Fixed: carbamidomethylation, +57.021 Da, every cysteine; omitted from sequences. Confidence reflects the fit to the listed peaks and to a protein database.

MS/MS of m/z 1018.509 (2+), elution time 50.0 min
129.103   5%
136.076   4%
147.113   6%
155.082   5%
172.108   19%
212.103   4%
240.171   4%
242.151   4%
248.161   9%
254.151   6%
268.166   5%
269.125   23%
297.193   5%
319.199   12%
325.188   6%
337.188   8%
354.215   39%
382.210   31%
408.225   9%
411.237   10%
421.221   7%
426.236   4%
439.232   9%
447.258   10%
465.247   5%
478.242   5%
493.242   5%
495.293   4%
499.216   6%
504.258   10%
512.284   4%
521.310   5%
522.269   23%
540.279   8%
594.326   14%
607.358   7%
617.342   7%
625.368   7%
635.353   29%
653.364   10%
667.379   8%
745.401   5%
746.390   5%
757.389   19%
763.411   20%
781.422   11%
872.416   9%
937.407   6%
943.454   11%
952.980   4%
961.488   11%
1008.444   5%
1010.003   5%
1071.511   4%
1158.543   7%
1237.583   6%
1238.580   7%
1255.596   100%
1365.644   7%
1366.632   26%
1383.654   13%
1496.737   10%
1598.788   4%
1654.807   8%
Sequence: GGPGLGTIQPSQADYFQATK
Probability correct: 99%
Modified residues: none
Elemental formula: C90H138N24O30
Intensity explained: 81%
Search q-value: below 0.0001
Residues the ladder does not order: none
Peak annotations: 147.113: y(1); 248.161: y(2); 319.199: y(3); 447.258: y(4); 594.326: y(5); 757.389: y(6); 872.416: y(7); 943.454: y(8); 1071.511: y(9); 1158.543: y(10); 1255.596: y(11); 1383.654: y(12); 1496.737: y(13); 1654.807: y(15); 961.488: y(18)²⁺; 212.103: b(3); 269.125: b(4); 382.210: b(5); 439.232: b(6); 540.279: b(7); 653.364: b(8); 781.422: b(9); 129.103: y(1)-H2O; 1237.583: y(11)-H2O; 1238.580: y(11)-NH3; 1365.644: y(12)-H2O; 1366.632: y(12)-NH3; 952.980: y(18)-NH3²⁺; 421.221: b(6)-H2O; 522.269: b(7)-H2O; 635.353: b(8)-H2O; 763.411: b(9)-H2O; 354.215: a(5); 411.237: a(6); 512.284: a(7); 625.368: a(8); 1010.003: parent-NH3²⁺; 155.082: int(GP); 242.151: int(IQ); 268.166: int(PGL); 325.188: int(GPGL); 426.236: int(IQPS); 499.216: int(PSQAD); 136.076: Imm-Y

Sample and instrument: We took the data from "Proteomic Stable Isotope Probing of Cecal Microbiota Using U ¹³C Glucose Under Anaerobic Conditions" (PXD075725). Recorded for this sample: organism: mouse cecal microbiota; treatment: 100% U-13C glucose labelling; medium: deoxygenated M9 medium with 0.3 g/L sodium thioglycolate; setting: anaerobic incubation. Digest: trypsin. Setup: Orbitrap Fusion Lumos, HCD.